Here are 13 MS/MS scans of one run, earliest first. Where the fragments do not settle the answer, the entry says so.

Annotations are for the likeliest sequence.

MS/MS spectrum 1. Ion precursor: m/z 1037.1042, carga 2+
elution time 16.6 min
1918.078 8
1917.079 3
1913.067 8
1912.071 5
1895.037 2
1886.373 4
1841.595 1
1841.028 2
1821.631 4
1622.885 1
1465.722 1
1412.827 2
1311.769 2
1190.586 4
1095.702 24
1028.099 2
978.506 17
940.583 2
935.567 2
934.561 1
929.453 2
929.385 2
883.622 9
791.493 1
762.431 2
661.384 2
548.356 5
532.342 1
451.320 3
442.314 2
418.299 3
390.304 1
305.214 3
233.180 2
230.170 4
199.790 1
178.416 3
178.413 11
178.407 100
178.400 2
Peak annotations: 451.320 y1 +K[TMTpro] | 883.622 y2 +K[TMTpro] | 1095.702 y4 +PD | 1311.769 y6 +TD | 1412.827 y7 +T | 418.299 b1 +[TMTpro]-L | 532.342 b2 +N | 661.384 b3 +E | 762.431 b4 +T | 978.506 b6 +TD | 1190.586 b8 +PD | 1622.885 b9 +K[TMTpro] | 390.304 a1 | 1028.099 precursor-H2O(2+) | 305.214 cleaved tag
Sequence: [TMTpro]-LNETTDPDK[TMTpro]K[TMTpro], probability 0.99
Matched intensity: 30%
Source protein: Cysteine--tRNA ligase, cytoplasmic (CARS1, P49589)
Position in protein: 140-149
Residues whose order the peaks leave open: T5-D6, P7-D8

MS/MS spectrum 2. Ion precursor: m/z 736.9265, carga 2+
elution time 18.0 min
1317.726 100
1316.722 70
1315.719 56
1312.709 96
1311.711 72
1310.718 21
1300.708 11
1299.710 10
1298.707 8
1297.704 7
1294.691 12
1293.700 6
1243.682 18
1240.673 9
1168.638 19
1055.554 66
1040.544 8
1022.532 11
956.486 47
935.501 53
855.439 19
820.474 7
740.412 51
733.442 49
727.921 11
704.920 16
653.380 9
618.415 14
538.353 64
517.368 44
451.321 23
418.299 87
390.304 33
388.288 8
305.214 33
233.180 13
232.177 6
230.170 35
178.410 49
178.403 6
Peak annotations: 451.321 y1 +K[TMTpro] | 538.353 y2 +S | 653.380 y3 +D | 740.412 y4 +S | 855.439 y5 +D | 956.486 y6 +T | 1055.554 y7 +V | 418.299 b1 +[TMTpro]-I | 517.368 b2 +V | 618.415 b3 +T | 733.442 b4 +D | 820.474 b5 +S | 935.501 b6 +D | 1022.532 b7 +S | 390.304 a1 | 727.921 precursor-H2O(2+) | 305.214 cleaved tag
Sequence: [TMTpro]-IVTDSDSK[TMTpro], probability 0.99
Matched intensity: 49%
Source protein: STE20-like serine/threonine-protein kinase (SLK, Q9H2G2)
Position in protein: 812-819
Residues whose order the peaks leave open: none

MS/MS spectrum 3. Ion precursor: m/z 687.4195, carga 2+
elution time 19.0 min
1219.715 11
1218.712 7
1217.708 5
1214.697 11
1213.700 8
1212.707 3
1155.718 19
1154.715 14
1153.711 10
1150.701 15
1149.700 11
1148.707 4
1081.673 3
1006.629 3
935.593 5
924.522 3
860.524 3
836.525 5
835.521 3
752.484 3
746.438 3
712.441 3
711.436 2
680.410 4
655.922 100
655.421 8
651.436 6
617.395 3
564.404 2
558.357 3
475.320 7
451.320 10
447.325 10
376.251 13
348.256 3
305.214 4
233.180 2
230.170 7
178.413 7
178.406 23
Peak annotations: 451.320 y1 +K[TMTpro] | 564.404 y2 +I | 651.436 y3 +S | 752.484 y4 +T | 376.251 b1 +[TMTpro]-A | 475.320 b2 +V | 835.521 y5-CH4SO | 558.357 b3-CH4SO | 746.438 b5-CH4SO | 348.256 a1 | 447.325 a2 | 655.421 precursor-CH4SO(2+) | 305.214 cleaved tag
Sequence: [TMTpro]-AVM[Oxidation]TSIK[TMTpro], probability 0.90
Matched intensity: 21%
Source protein: Isoleucine--tRNA ligase, cytoplasmic (IARS1, P41252)
Position in protein: 911-917
Residues whose order the peaks leave open: none

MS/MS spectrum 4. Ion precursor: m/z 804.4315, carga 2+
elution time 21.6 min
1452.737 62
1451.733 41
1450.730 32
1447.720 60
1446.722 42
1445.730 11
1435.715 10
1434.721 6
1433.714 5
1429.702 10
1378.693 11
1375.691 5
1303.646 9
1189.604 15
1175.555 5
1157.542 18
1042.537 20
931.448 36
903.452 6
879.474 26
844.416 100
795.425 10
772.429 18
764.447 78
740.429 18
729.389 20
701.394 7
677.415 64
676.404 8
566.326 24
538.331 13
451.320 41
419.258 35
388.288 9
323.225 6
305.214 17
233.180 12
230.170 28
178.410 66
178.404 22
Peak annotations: 451.320 y1 +K[TMTpro] | 677.415 y3 +PE | 764.447 y4 +S | 879.474 y5 +D | 1042.537 y6 +Y | 1189.604 y7 +F | 419.258 b1 +[TMTpro]-N | 566.326 b2 +F | 729.389 b3 +Y | 844.416 b4 +D | 931.448 b5 +S | 1157.542 b7 +PE | 538.331 a2 | 701.394 a3 | 903.452 a5 | 795.425 precursor-H2O(2+) | 305.214 cleaved tag
Sequence: [TMTpro]-NFYDSPEK[TMTpro], probability 0.99
Matched intensity: 52%
Source protein: NADH dehydrogenase [ubiquinone] 1 beta subcomplex subunit 5, mitochondrial (NDUFB5, O43674)
Position in protein: 124-131
Residues whose order the peaks leave open: P6-E7

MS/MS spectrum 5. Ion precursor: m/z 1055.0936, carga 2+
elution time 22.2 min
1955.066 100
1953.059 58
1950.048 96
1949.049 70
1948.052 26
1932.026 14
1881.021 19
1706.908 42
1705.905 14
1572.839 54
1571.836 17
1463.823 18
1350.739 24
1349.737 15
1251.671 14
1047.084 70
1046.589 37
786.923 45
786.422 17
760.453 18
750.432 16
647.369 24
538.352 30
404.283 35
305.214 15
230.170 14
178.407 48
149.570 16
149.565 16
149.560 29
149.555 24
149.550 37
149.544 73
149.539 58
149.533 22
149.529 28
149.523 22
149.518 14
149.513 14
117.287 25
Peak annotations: 538.352 y2 +SK[TMTpro] | 750.432 y4 +PD | 1349.737 y9 | 1705.905 y12 +NEI | 404.283 b1 +[TMTpro]-V | 647.369 b3 +NE | 760.453 b4 +I | 1571.836 b11 | 786.422 b11(2+) | 1046.589 precursor-NH3(2+) | 305.214 cleaved tag | 1047.084 precursor-NH3(2+) 13C | 1350.739 y9 13C
Sequence: [TMTpro]-VNEIVETNRPDSK[TMTpro], probability 0.90
Matched intensity: 25%
Source protein: 26S proteasome non-ATPase regulatory subunit 6 (PSMD6, Q15008)
Position in protein: 350-362
Residues whose order the peaks leave open: N2-E3, V5-R9, P10-D11, S12-K13

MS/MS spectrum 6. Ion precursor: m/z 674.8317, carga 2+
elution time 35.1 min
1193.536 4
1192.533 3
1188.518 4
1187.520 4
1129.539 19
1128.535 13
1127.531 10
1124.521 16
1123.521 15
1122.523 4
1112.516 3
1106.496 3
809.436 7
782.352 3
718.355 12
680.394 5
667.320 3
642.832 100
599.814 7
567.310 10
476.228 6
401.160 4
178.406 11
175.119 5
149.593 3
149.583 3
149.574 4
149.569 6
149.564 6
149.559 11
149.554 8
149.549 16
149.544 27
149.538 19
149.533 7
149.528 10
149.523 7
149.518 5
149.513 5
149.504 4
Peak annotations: 175.119 y1 +R | 782.352 y6 | 567.310 b2 +[TMTpro]-FD | 680.394 b3 +I | 809.436 b4 +E | 476.228 y4-CH4SO | 718.355 y6-CH4SO | 642.832 precursor-CH4SO(2+)
Sequence: [TMTpro]-FDIEM[Oxidation]SMR, probability 0.50; else [TMTpro]-FDIEMSM[Oxidation]R, probability 0.40
The fragments leave the site open.
Source protein: Neurolysin, mitochondrial (NLN, Q9BYT8)
Position in protein: 132-139

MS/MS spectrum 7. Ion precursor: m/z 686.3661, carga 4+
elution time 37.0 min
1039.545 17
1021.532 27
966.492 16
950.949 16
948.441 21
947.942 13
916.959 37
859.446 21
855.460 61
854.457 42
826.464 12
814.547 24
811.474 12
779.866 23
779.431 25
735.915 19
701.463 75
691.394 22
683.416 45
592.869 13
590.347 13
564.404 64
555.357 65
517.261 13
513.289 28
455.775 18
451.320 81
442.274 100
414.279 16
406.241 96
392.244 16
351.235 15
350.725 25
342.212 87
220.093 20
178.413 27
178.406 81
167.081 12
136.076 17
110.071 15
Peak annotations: 451.320 y1 +K[TMTpro] | 564.404 y2 +I | 701.463 y3 +H | 351.235 y3(2+) | 814.547 y4 +L | 592.869 y7(2+) +LEQ | 735.915 y10(2+) +GND | 779.431 y11(2+) +S | 859.446 y12(2+) +C[Carbamidomethyl] | 916.959 y13(2+) +D | 966.492 y14(2+) +V | 442.274 b1 +[TMTpro]-H | 555.357 b2 +I | 683.416 b3 +Q | 342.212 b3(2+) | 811.474 b4 +Q | 406.241 b4(2+) | 455.775 b5(2+) +V | 513.289 b6(2+) +D | 779.866 b11(2+) | 414.279 a1 | 110.071 Imm-H
Sequence: [TMTpro]-HIQQVDC[Carbamidomethyl]SGNDLEQLHIK[TMTpro], probability 0.99
Matched intensity: 66%
Source protein: Nuclear pore complex protein Nup98-Nup96 (NUP98, P52948)
Position in protein: 1705-1722
Residues whose order the peaks leave open: G9-D11, L12-Q14

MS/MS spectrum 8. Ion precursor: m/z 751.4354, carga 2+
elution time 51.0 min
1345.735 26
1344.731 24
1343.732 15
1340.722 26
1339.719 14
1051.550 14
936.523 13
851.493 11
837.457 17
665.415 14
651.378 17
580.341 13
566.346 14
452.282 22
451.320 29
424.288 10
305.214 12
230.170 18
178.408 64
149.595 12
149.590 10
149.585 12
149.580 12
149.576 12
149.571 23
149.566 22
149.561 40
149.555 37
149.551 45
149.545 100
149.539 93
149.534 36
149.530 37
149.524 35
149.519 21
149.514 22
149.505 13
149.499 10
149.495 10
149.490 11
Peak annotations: 451.320 y1 +K[TMTpro] | 566.346 y2 +D | 665.415 y3 +V | 851.493 y4 +W | 452.282 b1 +[TMTpro]-F | 580.341 b2 +Q | 651.378 b3 +A | 837.457 b4 +W | 936.523 b5 +V | 1051.550 b6 +D | 424.288 a1 | 305.214 cleaved tag
Sequence: [TMTpro]-FQAWVDK[TMTpro], probability 0.99
Matched intensity: 19%
Source protein: Paired amphipathic helix protein Sin3a (SIN3A, Q96ST3)
Position in protein: 1210-1216
Residues whose order the peaks leave open: none

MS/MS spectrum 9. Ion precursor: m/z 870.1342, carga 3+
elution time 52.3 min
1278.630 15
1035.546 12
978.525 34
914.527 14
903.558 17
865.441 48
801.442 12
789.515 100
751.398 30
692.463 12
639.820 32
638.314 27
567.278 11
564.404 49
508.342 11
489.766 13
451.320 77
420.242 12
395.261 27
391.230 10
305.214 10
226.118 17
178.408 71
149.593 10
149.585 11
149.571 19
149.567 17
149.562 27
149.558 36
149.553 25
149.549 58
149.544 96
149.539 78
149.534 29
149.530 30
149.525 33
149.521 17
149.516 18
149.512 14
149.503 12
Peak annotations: 451.320 y1 +K[TMTpro] | 564.404 y2 +I | 692.463 y3 +Q | 789.515 y4 +P | 395.261 y4(2+) | 903.558 y5 +N | 420.242 b1 +[TMTpro]-D | 567.278 b2 +M[Oxidation] | 638.314 b3 +A | 751.398 b4 +L | 865.441 b5 +N | 978.525 b6 +I | 1035.546 b7 +G | 1278.630 b9 +NE | 801.442 b5-CH4SO | 914.527 b6-CH4SO | 305.214 cleaved tag
Sequence: [TMTpro]-DM[Oxidation]ALNIGNEIDAQNPQIK[TMTpro], probability 0.99
Matched intensity: 43%
Source protein: Synaptosomal-associated protein 23 (SNAP23, O00161)
Position in protein: 168-185
Residues whose order the peaks leave open: N8-E9, I10-Q13

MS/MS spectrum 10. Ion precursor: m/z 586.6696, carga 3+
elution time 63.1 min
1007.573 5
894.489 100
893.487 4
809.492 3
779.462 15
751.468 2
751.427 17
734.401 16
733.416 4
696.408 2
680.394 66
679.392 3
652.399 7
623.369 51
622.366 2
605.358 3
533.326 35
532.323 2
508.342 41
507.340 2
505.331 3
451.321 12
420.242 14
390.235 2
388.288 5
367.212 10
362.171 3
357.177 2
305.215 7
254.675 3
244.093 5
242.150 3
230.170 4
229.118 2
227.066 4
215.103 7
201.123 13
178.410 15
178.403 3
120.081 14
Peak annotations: 451.321 y1 +K[TMTpro] | 508.342 y2 +G | 254.675 y2(2+) | 623.369 y3 +D | 751.427 y4 +Q | 420.242 b1 +[TMTpro]-D | 533.326 b2 +L | 680.394 b3 +F | 779.462 b4 +V | 894.489 b5 +D | 1007.573 b6 +I | 605.358 y3-H2O | 733.416 y4-H2O | 734.401 y4-NH3 | 367.212 y4-H2O(2+) | 505.331 a2 | 652.399 a3 | 751.468 a4 | 201.123 internal DI-CO | 215.103 internal VD | 229.118 internal DI | 242.150 internal IQ | 244.093 internal QD | 357.177 internal DIQ | 362.171 internal FVD | 120.081 Imm-F | 305.215 cleaved tag
Sequence: [TMTpro]-DLFVDIQDGK[TMTpro], probability 0.99
Matched intensity: 90%
Source protein: Calmin (CLMN, Q96JQ2)
Position in protein: 57-66
Residues whose order the peaks leave open: none

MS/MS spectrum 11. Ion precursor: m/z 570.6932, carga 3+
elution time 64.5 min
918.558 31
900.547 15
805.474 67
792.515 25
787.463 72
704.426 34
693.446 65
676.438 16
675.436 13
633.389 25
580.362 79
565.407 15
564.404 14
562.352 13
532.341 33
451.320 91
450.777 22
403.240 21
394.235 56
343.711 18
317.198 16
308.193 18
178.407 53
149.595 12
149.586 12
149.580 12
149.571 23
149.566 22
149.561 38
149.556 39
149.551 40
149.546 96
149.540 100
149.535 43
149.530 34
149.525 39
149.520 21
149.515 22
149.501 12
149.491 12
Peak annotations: 451.320 y1 +K[TMTpro] | 580.362 y2 +E | 693.446 y3 +L | 792.515 y4 +V | 532.341 b2 +[TMTpro]-NL | 633.389 b3 +T | 704.426 b4 +A | 805.474 b5 +T | 918.558 b6 +L | 562.352 y2-H2O | 675.436 y3-H2O | 787.463 b5-H2O | 900.547 b6-H2O
Sequence: [TMTpro]-NLTATLVLEK[TMTpro], probability 0.99
Matched intensity: 41%
Source protein: HAUS augmin-like complex subunit 1 (HAUS1, Q96CS2)
Position in protein: 146-155
Residues whose order the peaks leave open: N1-L2

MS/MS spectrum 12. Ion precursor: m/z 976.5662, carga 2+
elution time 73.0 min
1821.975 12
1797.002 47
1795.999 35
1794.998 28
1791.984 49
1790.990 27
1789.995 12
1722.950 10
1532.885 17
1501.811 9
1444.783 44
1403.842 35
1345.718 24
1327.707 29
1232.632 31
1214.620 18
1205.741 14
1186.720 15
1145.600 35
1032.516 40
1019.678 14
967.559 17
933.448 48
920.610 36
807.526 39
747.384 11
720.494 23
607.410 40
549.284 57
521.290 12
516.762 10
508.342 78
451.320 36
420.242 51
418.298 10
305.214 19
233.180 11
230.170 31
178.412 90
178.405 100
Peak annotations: 451.320 y1 +K[TMTpro] | 508.342 y2 +G | 607.410 y3 +V | 720.494 y4 +L | 807.526 y5 +S | 920.610 y6 +L | 1019.678 y7 +V | 1205.741 y9 +GE | 1403.842 y11 +PT | 1532.885 y12 +E | 420.242 b1 +[TMTpro]-D | 549.284 b2 +E | 747.384 b4 +PT | 933.448 b6 +GE | 1032.516 b7 +V | 1145.600 b8 +L | 1232.632 b9 +S | 1345.718 b10 +L | 1444.783 b11 +V | 1501.811 b12 +G | 1214.620 b9-H2O | 1327.707 b10-H2O | 521.290 a2 | 967.559 precursor-H2O(2+) | 305.214 cleaved tag
Sequence: [TMTpro]-DEPTGEVLSLVGK[TMTpro], probability 0.99
Matched intensity: 61%
Source protein: U5 small nuclear ribonucleoprotein 200 kDa helicase (SNRNP200, O75643)
Position in protein: 34-46
Residues whose order the peaks leave open: P3-T4, G5-E6

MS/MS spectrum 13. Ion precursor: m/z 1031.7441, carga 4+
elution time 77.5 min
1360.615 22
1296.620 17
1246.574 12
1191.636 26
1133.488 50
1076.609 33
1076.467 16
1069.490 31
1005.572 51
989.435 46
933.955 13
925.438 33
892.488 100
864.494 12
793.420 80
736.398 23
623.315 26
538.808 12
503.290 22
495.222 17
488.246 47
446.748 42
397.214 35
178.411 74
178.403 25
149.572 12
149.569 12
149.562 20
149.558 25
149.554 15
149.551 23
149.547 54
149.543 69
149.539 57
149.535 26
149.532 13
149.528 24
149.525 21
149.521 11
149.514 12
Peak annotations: 488.246 y4 | 989.435 y8 | 495.222 y8(2+) | 1076.467 y9 +S | 1133.488 y10 +G | 1246.574 y11 +L | 1360.615 y12 +N | 623.315 b3 +[TMTpro]-SAC[Carbamidomethyl] | 736.398 b4 +L | 793.420 b5 +G | 892.488 b6 +V | 1005.572 b7 +L | 1076.609 b8 +A | 1191.636 b9 +D | 925.438 y8-CH4SO | 1069.490 y10-CH4SO | 1296.620 y12-CH4SO | 864.494 a6
Sequence: [TMTpro]-SAC[Carbamidomethyl]LGVLADC[Carbamidomethyl]GSSINGVAVGAADNSINLGSPEQM[Oxidation]PSER, probability 0.90
Matched intensity: 51%
Source protein: Proteasomal ATPase-associated factor 1 (PAAF1, Q9BRP4)
Position in protein: 208-245
Residues whose order the peaks leave open: S1-C3, C10-I26, P31-M34, P35-R38

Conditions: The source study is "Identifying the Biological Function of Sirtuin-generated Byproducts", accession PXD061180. Origin (species): Homo sapiens. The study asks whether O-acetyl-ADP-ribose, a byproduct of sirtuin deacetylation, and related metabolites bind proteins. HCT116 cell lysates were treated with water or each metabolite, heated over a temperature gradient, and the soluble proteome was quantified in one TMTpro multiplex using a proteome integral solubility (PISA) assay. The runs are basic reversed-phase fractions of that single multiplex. Sample details: strain: HCT116; material: cell lysate; extract: soluble fraction after 48-58 °C heat gradient; multiplexed treatments: water control, O-acetyl-ADP-ribose, ADP-ribose, nicotinamide, NAD, AMP (1 mM each). Enzyme: trypsin. Fragmentation: HCD; instrument: Orbitrap Fusion Lumos.